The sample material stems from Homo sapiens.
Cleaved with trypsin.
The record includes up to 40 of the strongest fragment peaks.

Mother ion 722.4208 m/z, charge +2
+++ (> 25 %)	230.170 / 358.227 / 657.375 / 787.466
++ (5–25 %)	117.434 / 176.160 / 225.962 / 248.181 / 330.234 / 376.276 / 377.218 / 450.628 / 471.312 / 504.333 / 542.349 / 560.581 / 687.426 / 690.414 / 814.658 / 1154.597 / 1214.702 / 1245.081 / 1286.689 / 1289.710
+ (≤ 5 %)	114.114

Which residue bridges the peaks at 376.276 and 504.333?
It works out to 128.057, which fits glutamine (Q) (residue mass 128.059).

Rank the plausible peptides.
(tmt)-QLADPWQK(tmt)
Posterior probability: 99%

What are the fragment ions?
whole tag 230.17
a1 330.23
b1 358.23
y1 376.28
b2 471.31
y2 504.33
b3 542.35
b4 657.38
y3 690.41
y4 787.47

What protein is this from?
Ribosomal protein S6 kinase alpha-3 (RPS6KA3, P51812), residues 5 to 12.

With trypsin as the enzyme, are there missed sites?
Missed cleavages: none.